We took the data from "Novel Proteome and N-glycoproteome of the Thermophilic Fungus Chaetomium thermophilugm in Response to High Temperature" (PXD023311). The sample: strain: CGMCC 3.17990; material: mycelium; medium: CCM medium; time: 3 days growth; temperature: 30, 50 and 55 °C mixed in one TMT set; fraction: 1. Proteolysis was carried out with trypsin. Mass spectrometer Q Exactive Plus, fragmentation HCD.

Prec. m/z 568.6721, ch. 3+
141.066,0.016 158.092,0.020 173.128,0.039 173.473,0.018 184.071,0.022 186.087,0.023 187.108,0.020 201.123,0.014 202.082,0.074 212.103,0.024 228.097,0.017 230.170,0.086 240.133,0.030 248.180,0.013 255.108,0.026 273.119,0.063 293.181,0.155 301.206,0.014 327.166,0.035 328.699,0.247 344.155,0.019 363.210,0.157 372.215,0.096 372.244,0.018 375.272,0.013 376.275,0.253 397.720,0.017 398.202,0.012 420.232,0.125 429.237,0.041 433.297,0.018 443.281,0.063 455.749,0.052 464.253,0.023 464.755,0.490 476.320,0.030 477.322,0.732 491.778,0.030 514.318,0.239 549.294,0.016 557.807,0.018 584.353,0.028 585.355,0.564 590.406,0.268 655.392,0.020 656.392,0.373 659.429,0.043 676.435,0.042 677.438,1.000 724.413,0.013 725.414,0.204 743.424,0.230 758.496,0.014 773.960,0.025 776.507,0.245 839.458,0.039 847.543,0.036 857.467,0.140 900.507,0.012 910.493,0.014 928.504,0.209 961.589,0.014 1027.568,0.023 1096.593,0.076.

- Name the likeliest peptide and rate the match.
  1. (tmt)-AAAAAASNAVSITK(tmt) [99%]

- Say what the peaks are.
  int NA-CO	158.092
int SI-CO	173.128
int SN-H2O	184.071
int NA	186.087
int VS	187.108
int SI	201.123
int SN	202.082
intact tag	230.170
int ASN-H2O	255.108
int ASN	273.119
b(1)	301.206
int AASN	344.155
b(2)	372.244
y(1)	376.275
b(3)	443.281
y(2)	477.322
b(4)	514.318
b(5)	585.355
y(3)	590.406
b(6)	656.392
y(4)-H2O	659.429
y(4)	677.438
b(7)-H2O	725.414
b(7)	743.424
y(5)-H2O	758.496
y(5)	776.507
b(8)-H2O	839.458
y(6)	847.543
b(8)	857.467
a(9)	900.507
b(9)-H2O	910.493
b(9)	928.504
y(7)	961.589
b(10)	1027.568
b(11)-H2O	1096.593